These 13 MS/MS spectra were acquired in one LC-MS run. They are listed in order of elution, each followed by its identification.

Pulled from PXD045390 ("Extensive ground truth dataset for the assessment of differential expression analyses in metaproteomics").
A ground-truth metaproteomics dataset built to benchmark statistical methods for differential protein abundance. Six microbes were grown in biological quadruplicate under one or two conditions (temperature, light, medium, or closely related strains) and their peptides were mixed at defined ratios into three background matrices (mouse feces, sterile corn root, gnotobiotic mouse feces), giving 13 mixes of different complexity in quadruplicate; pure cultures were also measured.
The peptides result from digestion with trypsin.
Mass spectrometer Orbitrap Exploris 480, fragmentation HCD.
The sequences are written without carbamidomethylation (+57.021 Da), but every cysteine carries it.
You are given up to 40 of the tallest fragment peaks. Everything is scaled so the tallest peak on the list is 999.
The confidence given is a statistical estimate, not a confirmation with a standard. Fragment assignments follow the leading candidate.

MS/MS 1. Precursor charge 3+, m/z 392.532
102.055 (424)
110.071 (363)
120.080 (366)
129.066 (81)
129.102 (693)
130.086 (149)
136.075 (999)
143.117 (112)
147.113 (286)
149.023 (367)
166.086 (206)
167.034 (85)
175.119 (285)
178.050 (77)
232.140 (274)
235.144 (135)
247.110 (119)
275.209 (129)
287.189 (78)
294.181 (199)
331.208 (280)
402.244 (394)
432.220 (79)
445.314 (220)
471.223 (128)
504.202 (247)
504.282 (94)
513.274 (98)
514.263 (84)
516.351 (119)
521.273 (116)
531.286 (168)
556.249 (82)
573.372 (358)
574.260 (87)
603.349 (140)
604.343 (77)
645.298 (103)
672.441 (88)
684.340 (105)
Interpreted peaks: 175.12: y1 +R, 232.14: y2 +G, 331.21: y3 +V, 402.24: y4 +A, 531.29: y5 +E, 574.26: b5, 645.30: b6 +A, 513.27: y5-18, 514.26: y5-17, 556.25: b5-18, 102.06: imm E, 110.07: imm H, 120.08: imm F
Possible identities: {"TTHSFAEAVGR": "secure, 99%"}
Modifications: none | Molecular formula: C50H78N16O17 | Intensity explained: 35% | Measured neutral mass: 1174.574 Da
Probable co-eluting peptide: VM(+15.99)EQVGAGIKK (3+, m/z 392.55): 147.11: y1, 247.11: b2, 275.21: y2, 445.31: y4, 516.35: y5, 573.37: y6, 672.44: y7

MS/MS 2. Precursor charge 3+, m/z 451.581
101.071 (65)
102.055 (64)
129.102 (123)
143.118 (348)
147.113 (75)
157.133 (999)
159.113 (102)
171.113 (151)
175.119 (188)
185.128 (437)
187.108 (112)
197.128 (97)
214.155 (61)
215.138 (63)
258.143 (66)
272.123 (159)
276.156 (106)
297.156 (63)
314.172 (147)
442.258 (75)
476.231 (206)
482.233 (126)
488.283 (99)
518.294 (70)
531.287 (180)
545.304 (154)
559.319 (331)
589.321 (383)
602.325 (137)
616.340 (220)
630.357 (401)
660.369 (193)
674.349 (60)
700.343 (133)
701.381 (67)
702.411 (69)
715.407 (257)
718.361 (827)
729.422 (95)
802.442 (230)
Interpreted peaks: 175.12: y1 +R, 531.29: y4 +QEV, 602.33: y5 +A, 171.11: b2 +AV, 143.12: a2, 101.07: imm Q, 102.06: imm E
Possible identities: {"AVPAQGQVAQEVR": "probable, 90%"}
Modifications: none | Molecular formula: C57H97N19O19 | Intensity explained: 15% | Measured neutral mass: 1351.721 Da
Probable co-eluting peptide: ALEIAEEK (2+, m/z 451.74): 147.11: y1, 185.13: b2, 276.16: y2, 314.17: b3, 476.23: y4, 589.32: y5, 718.36: y6

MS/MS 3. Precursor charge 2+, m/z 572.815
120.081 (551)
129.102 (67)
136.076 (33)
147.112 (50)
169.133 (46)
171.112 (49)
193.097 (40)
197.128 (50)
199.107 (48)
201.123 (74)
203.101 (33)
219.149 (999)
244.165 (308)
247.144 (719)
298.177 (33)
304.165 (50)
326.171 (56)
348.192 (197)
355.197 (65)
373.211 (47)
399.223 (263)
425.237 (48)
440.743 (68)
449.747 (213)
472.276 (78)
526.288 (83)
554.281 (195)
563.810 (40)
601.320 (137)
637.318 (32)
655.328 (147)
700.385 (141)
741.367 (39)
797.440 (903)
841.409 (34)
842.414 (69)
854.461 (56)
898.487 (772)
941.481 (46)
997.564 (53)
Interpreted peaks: 147.11: y1 +K, 244.17: y2 +P, 373.21: y3 +E, 472.28: y4 +V, 601.32: y5 +E, 700.39: y6 +V, 797.44: y7 +P, 399.22: y7^2, 898.49: y8 +T, 449.75: y8^2, 997.56: y9 +V, 247.14: b2 +FV, 348.19: b3 +T, 129.10: y1-18, 355.20: y3-18, 440.74: y8-18^2, 219.15: a2, 563.81: prec-18^2, 169.13: int. PV-28, 171.11: int. TP-28, 197.13: int. PV, 199.11: int. TP, 201.12: int. VT, 298.18: int. VTP, 326.17: int. PVE, 425.24: int. PVEV, 554.28: int. PVEVE, 120.08: imm F
Possible identities: {"FVTPVEVEPK": "secure, 99%"}
Modifications: none | Molecular formula: C54H85N11O16 | Intensity explained: 90% | Measured neutral mass: 1143.615 Da

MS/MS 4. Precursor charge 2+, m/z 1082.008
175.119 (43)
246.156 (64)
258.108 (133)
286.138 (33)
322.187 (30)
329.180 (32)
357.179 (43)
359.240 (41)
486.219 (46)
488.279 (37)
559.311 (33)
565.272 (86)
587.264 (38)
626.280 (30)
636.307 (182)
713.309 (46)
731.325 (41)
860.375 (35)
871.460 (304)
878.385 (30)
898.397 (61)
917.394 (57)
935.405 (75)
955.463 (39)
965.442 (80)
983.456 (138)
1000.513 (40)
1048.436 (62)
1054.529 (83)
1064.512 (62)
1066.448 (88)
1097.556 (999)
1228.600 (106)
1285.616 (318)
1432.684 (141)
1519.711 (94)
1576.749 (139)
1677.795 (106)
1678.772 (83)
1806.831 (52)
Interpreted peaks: 175.12: y1 +R, 246.16: y2 +A, 359.24: y3 +I, 488.28: y4 +E, 559.31: y5 +A, 871.46: y8 +PSQ, 1000.51: y9 +E, 1097.56: y10 +P, 1228.60: y11 +M, 1285.62: y12 +G, 1432.68: y13 +F, 1519.71: y14 +S, 1576.75: y15 +G, 1677.80: y16 +T, 1806.83: y17 +E, 258.11: b3 +AGE, 357.18: b4 +V, 486.22: b5 +E, 587.26: b6 +T, 731.33: b8 +GS, 878.39: b9 +F, 935.41: b10 +G, 1066.45: b11 +M, 626.28: b7-18, 713.31: b8-18, 860.38: b9-18, 917.39: b10-18, 1048.44: b11-18, 329.18: a4, 286.14: int. GEV
Possible identities: {"AGEVETGSFGMPEPSQAEIAR": "secure, 99%"}
Modifications: none | Molecular formula: C91H143N25O34S | Intensity explained: 80% | Measured neutral mass: 2162.001 Da

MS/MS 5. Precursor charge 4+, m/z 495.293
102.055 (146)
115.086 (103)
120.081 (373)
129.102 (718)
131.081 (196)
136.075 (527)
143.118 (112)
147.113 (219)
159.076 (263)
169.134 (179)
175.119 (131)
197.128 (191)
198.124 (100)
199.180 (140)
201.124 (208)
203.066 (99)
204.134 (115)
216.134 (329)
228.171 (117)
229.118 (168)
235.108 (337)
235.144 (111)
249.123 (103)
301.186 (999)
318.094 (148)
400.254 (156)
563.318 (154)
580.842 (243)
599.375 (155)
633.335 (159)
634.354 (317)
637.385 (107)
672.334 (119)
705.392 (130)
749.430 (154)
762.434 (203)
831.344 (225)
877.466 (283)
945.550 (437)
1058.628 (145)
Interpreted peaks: 147.11: y1 +K, 204.13: y2 +G, 301.19: y3 +P, 400.25: y4 +V, 563.32: y5 +Y, 634.35: y6 +A, 705.39: y7 +A, 216.13: b2 +SK, 580.84: b11^2, 637.39: b12^2 +I, 129.10: y1-18, 198.12: b2-18, 136.08: imm Y
Possible identities: {"SKPVPRPGILDIAAYVPGK": "secure, 99%"}
Modifications: none | Molecular formula: C92H152N24O24 | Intensity explained: 45% | Measured neutral mass: 1977.143 Da

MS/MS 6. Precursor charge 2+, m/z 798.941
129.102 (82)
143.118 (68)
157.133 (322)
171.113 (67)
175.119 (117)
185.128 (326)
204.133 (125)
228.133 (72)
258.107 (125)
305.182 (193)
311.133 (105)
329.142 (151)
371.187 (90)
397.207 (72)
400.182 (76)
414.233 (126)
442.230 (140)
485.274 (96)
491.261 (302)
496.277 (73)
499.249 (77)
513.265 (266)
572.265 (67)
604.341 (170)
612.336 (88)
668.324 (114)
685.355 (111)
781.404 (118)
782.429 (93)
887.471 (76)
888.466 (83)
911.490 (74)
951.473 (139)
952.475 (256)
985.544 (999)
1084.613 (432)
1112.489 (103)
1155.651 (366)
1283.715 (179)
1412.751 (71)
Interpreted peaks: 204.13: y2 +GK, 305.18: y3 +T, 491.26: y4 +W, 604.34: y5 +L, 985.54: y9, 1084.61: y10 +V, 1155.65: y11 +A, 1283.72: y13 +GA, 1412.75: y14 +E, 185.13: b2 +AL, 371.19: b4 +EG, 442.23: b5 +A, 513.27: b6 +A, 612.34: b7 +V, 129.10: y1-18, 911.49: y8-17, 157.13: a2, 414.23: a5, 485.27: a6, 143.12: int. AV-28, 171.11: int. AV, 228.13: int. AVG, 258.11: int. EGA
Possible identities: {"ALEGAAVGQPVLWTGK": "secure, 99%"}
Modifications: none | Molecular formula: C73H117N19O21 | Intensity explained: 72% | Measured neutral mass: 1595.867 Da

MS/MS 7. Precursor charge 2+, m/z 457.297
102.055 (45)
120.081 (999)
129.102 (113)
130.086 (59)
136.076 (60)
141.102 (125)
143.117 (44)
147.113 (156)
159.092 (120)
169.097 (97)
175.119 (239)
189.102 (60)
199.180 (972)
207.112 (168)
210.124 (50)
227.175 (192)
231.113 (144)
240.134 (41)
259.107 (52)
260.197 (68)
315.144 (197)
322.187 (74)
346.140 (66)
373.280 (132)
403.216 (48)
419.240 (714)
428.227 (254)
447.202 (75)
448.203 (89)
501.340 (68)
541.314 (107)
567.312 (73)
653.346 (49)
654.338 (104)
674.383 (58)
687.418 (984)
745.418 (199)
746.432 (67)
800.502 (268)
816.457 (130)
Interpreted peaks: 147.11: y1 +K, 260.20: y2 +I, 373.28: y3 +L, 501.34: y4 +Q, 687.42: y5 +W, 800.50: y6 +I, 227.18: b2 +II, 541.31: b4 +WQ, 129.10: y1-18, 130.09: y1-17, 199.18: a2, 315.14: int. WQ, 428.23: int. IWQ, 159.09: imm W
Possible identities: {"IIWQLIK": "secure, 99%"}
Modifications: none | Molecular formula: C46H76N10O9 | Intensity explained: 49% | Measured neutral mass: 912.579 Da

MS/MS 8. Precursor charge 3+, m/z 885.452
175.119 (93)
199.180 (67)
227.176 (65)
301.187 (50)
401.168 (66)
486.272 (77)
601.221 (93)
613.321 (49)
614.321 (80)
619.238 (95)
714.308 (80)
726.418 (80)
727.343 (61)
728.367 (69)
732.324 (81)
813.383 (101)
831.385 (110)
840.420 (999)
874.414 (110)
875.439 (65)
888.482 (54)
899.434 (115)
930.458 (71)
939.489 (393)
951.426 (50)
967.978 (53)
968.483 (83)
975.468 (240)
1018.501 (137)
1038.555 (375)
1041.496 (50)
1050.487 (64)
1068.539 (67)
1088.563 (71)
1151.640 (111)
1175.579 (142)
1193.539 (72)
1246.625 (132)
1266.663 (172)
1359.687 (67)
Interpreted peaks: 175.12: y1 +R, 727.34: y5, 874.41: y6 +F, 975.47: y7 +T, 1088.56: y8 +I, 1175.58: y9 +S, 1246.63: y10 +A, 1359.69: y11 +L, 726.42: b6
Possible identities: {"EKVQIQPENQTLASITFQNYFR": "probable, 90%"}
Modifications: none | Molecular formula: C119H184N32O37 | Intensity explained: 20% | Measured neutral mass: 2653.334 Da

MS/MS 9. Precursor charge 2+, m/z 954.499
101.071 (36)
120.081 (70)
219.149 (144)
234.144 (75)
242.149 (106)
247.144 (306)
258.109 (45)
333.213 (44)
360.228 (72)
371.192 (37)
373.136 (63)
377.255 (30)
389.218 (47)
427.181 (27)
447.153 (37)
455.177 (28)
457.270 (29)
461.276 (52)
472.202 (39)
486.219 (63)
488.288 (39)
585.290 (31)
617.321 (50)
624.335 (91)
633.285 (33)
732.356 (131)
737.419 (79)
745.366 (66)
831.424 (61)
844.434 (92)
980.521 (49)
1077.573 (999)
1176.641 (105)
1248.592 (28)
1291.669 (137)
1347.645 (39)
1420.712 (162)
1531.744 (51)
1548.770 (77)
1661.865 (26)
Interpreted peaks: 234.14: y2 +SK, 333.21: y3 +V, 461.28: y4 +Q, 624.34: y5 +Y, 737.42: y6 +L, 980.52: y8 +GW, 1077.57: y9 +P, 1176.64: y10 +V, 1291.67: y11 +D, 1420.71: y12 +E, 1548.77: y13 +Q, 1661.87: y14 +L, 247.14: b2 +VF, 360.23: b3 +L, 488.29: b4 +Q, 732.36: b6 +ED, 831.42: b7 +V, 1531.74: y13-17, 219.15: a2, 242.15: int. LQ, 258.11: int. QE, 371.19: int. LQE, 373.14: int. QED, 389.22: int. FLQ, 472.20: int. QEDV, 486.22: int. LQED, 745.37: int. PGWLYQ, 101.07: imm Q, 120.08: imm F
Possible identities: {"VFLQEDVPGWLYQVSK": "secure, 99%"}
Modifications: none | Molecular formula: C91H134N20O25 | Intensity explained: 89% | Measured neutral mass: 1906.983 Da

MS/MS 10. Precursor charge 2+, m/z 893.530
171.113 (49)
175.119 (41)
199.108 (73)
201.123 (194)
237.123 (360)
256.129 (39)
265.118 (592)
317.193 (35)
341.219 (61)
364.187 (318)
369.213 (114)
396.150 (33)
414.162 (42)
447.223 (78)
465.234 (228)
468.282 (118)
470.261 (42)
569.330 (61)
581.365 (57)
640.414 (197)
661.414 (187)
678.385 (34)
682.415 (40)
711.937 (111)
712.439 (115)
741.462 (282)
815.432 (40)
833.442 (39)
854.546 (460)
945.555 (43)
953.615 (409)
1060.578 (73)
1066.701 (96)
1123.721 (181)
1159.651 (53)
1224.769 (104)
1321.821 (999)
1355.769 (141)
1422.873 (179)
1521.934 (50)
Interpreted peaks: 175.12: y1 +R, 317.19: y3 +AA, 640.41: y6 +PLL, 741.46: y7 +T, 854.55: y8 +I, 953.62: y9 +V, 1066.70: y10 +L, 1123.72: y11 +G, 1224.77: y12 +T, 1321.82: y13 +P, 661.41: y13^2, 1422.87: y14 +T, 711.94: y14^2, 1521.93: y15 +V, 265.12: b2 +TY, 364.19: b3 +V, 465.23: b4 +T, 833.44: b8, 447.22: b4-18, 815.43: b8-18, 237.12: a2, 171.11: int. GL, 199.11: int. TP, 201.12: int. VT, 256.13: int. PTG, 369.21: int. PTGL, 468.28: int. PTGLV, 581.37: int. PTGLVI, 712.44: y14^2 M+1
Possible identities: {"TYVTPTGLVITPLLAAR": "secure, 99%"}
Modifications: none | Molecular formula: C83H140N20O23 | Intensity explained: 90% | Measured neutral mass: 1785.045 Da

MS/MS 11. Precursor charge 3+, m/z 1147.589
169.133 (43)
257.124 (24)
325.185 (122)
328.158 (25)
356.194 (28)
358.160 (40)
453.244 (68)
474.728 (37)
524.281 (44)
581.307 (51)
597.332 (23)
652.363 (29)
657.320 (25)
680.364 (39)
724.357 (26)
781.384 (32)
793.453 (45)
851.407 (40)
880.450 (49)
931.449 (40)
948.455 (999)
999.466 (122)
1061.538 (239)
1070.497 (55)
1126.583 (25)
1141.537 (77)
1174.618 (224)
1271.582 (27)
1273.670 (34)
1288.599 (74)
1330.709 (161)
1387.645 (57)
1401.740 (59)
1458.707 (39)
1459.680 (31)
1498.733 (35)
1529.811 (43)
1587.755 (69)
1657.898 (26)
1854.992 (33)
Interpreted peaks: 851.41: y6, 948.46: y7 +P, 474.73: y7^2, 1061.54: y8 +I, 1174.62: y9 +I, 1273.67: y10 +V, 1330.71: y11 +G, 1401.74: y12 +A, 1529.81: y14 +GA, 358.16: b3 +IDE, 657.32: b6 +LGE, 999.47: b9 +ENV, 1070.50: b10 +A, 1141.54: b11 +A, 1288.60: b12 +F, 1458.71: b14 +VA, 1587.76: b15 +E, 1271.58: b12-17, 257.12: int. QGA, 325.19: int. PVQ, 328.16: int. QGAA, 356.19: int. NVAA, 453.24: int. PVQGA, 524.28: int. PVQGAA
Possible identities: {"IDELGEENVAAFVAEPVQGAAGVIIPPETYWR": "secure, 99%"}
Modifications: none | Molecular formula: C157H238N38O49 | Intensity explained: 82% | Organism: Rhizobium johnstonii | Measured neutral mass: 3439.745 Da

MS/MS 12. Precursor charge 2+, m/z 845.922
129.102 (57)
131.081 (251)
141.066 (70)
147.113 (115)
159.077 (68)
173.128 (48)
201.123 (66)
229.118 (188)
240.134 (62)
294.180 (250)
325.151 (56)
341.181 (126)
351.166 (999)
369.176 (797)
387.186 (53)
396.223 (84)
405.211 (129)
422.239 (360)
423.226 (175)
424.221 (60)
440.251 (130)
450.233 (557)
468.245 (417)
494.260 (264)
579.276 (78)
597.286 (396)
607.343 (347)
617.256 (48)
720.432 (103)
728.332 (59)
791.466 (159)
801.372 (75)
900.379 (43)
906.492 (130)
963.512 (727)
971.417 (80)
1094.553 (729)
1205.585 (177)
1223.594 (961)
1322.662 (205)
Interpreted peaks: 147.11: y1 +K, 294.18: y2 +F, 423.23: y3 +E, 494.26: y4 +A, 607.34: y5 +L, 720.43: y6 +I, 791.47: y7 +A, 906.49: y8 +D, 963.51: y9 +G, 1094.55: y10 +M, 1223.59: y11 +E, 1322.66: y12 +V, 369.18: b4, 468.25: b5 +V, 597.29: b6 +E, 728.33: b7 +M, 900.38: b9 +GD, 971.42: b10 +A, 129.10: y1-18, 405.21: y3-18, 1205.59: y11-18, 351.17: b4-18, 450.23: b5-18, 579.28: b6-18, 240.13: a3, 341.18: a4, 440.25: a5, 131.08: int. GT-28, 141.07: int. GT-18, 159.08: int. GT, 173.13: int. TV-28, 201.12: int. TV, 229.12: int. VE, 387.19: int. GTVE
Possible identities: {"(-17.03)-QVGTVEMGDAILAEFK": "secure, 99%"}
Modifications: cyclisation to pyroglutamate on the N-terminus | Molecular formula: C75H119N17O25S | Intensity explained: 93% | Measured neutral mass: 1689.829 Da

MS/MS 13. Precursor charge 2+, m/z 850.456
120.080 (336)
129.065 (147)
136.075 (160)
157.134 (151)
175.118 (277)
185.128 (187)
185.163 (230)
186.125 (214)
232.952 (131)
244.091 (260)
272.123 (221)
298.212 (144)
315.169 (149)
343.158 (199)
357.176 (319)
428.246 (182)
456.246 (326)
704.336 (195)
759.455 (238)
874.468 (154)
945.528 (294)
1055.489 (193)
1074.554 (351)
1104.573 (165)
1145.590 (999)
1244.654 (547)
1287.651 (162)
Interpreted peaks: 175.12: y1 +R, 759.46: y7, 874.47: y8 +D, 945.53: y9 +A, 1074.55: y10 +E, 1145.59: y11 +A, 1244.65: y12 +V, 272.12: b3 +VDG, 343.16: b4 +A, 456.25: b5 +L, 428.25: a5, 129.07: int. GA, 157.13: int. AL-28, 185.13: int. AL, 244.09: int. DGA, 357.18: int. DGAL
Possible identities: {"VDGALVAEADIGAMIVR": "secure, 99%"}
Modifications: none | Molecular formula: C73H126N20O24S | Intensity explained: 70% | Measured neutral mass: 1698.897 Da